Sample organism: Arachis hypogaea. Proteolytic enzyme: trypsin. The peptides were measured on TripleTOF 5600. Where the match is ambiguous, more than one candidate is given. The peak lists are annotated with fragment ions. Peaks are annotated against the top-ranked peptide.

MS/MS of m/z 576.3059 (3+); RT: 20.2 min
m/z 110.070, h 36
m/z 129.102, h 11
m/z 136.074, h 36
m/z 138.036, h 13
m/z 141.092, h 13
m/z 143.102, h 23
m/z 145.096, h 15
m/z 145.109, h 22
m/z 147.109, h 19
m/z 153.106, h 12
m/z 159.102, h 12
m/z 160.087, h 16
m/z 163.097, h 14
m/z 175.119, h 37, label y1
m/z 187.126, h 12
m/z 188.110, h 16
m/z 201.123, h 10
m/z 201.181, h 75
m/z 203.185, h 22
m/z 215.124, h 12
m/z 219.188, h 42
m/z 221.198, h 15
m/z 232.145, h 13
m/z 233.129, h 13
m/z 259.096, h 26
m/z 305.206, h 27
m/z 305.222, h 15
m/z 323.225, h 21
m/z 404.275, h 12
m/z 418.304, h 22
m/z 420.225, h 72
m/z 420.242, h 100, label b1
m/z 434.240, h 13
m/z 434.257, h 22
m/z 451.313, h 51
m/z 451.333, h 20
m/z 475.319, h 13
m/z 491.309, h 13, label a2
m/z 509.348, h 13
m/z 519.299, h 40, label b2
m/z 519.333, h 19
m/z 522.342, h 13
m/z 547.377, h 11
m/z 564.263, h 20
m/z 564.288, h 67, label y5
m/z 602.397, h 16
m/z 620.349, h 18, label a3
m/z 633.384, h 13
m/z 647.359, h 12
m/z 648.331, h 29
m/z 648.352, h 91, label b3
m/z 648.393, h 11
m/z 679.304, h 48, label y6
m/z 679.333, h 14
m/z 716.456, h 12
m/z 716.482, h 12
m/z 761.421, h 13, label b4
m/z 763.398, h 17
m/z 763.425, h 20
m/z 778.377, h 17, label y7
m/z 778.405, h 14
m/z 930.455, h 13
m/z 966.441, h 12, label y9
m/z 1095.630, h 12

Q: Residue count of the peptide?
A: 13 amino acid residues.

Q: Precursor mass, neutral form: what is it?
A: Using (m/z − 1.00728) × 3, the mass is 1725.896 Da.

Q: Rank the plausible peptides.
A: (itraq8)-DVEISTVDGFQGR [99%]

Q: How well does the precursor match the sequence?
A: The error is +6.8 ppm, given a calculated m/z of 576.3020.

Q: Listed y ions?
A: y1, y5, y6, y7 and y9.